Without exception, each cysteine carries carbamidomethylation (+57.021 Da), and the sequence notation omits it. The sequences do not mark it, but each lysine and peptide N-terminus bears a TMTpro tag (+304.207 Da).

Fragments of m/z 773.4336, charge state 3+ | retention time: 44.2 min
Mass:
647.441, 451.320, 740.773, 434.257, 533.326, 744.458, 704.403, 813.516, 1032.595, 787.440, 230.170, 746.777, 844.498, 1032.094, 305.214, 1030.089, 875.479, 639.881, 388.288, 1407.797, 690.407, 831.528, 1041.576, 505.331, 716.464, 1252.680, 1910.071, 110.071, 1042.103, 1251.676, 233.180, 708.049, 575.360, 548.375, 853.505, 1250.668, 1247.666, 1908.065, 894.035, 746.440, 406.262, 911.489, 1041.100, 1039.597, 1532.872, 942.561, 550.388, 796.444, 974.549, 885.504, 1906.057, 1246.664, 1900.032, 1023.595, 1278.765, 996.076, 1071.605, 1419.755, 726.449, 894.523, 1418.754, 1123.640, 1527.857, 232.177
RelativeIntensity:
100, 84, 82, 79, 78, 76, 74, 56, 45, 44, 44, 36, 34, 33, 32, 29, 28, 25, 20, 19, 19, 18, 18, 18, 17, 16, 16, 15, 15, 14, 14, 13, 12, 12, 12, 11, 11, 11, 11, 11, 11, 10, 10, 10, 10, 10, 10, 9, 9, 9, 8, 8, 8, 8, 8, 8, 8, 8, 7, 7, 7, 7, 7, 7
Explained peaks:
305.214  intact tag
406.262  a1
434.257  b1
451.320  y1
505.331  a2
533.326  b2
550.388  y2
575.360  b5 2+
639.881  b6 2+
647.441  y3
704.403  b7 2+
716.464  y4-H3PO4
740.773  p-H3PO4 3+
746.440  internal PSKE
787.440  b9-H3PO4 2+
813.516  y5-H3PO4
844.498  y10-H3PO4 2+
875.479  internal PSKEE
885.504  b11-H3PO4 2+
894.035  y11-H3PO4 2+
911.489  y5
942.561  y6-H3PO4
1071.605  y7-H3PO4
1278.765  b6
1407.797  b7
Suggested sequence: EVPSKEEPS[Phospho]PVK - 99%
Modified residues: phosphorylation on S9 | Molecular formula: C82[13C]21H172N17[15N]6O33P | Calculated mass: 2317.2752 Da | Matched intensity: 58% | Bond coverage: 8 of 11 | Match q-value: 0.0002 | Observed mass: 2317.279 Da

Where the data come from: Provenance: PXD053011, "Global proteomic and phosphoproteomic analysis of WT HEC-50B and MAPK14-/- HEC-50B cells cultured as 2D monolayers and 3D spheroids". In terms of species, the sample is from Homo sapiens. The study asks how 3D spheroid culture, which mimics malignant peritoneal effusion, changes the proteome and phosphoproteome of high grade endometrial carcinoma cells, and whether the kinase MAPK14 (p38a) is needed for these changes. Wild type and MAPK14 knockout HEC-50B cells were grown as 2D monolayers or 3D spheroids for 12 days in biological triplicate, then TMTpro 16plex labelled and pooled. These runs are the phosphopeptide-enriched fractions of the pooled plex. Sample details: strain: HEC-50B; material: cells; time: 12 days culture; extract: phosphopeptides (Fe-NTA enrichment); mixed conditions: wild type and MAPK14 knockout, 2D monolayer and 3D spheroid; fraction: 3. The proteins underwent trypsin digestion. How were the spectra acquired? On Orbitrap Exploris 480, using HCD.